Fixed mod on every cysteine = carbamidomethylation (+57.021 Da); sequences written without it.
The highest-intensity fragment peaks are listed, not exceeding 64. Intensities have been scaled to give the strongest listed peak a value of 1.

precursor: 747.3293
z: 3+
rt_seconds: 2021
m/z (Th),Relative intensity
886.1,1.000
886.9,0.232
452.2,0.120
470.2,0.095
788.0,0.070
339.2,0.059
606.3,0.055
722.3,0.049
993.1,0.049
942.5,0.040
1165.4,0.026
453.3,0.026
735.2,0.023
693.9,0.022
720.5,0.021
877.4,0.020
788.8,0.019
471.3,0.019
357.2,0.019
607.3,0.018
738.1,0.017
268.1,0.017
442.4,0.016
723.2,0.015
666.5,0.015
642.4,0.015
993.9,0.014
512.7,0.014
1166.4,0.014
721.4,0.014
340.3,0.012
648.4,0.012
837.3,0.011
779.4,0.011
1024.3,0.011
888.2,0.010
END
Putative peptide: AAITIPVMCMQCEEPACMK (very strong)
Modifications: only the fixed ones
Precursor mass error: +1.0 ppm
Backbone bonds with an ion: 7 of 18
Species: Eubacterium limosum
Neutral mass: 2238.966 Da
Residues whose order the peaks leave open: A1-I3, P6-V7, C9-E13, P15-K19
Annotated peaks:
b4-H2O 339.2
b5-H2O 452.2
b5-H2O iso1 453.3
b5 470.2
b5 iso1 471.3
y5 606.3
y5 iso1 607.3
y11^2 722.3
y6 735.2
y12^2 788.0
y14^2 886.1
y15^2 942.5
y16^2 993.1

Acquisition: Organism(s): Eubacterium limosum. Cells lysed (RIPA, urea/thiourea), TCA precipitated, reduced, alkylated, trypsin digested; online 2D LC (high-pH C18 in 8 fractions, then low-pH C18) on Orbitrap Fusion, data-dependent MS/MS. Sample details: strain: ATCC 8486; genome: CP019962.1; material: cells; treatment: gamma-butyrobetaine as growth substrate; dose: 50 mM; medium: defined anaerobic low salt medium. Digestion enzyme: trypsin. Instrument for these spectra: Orbitrap Fusion. Fragment m/z values are accurate only to about 0.5.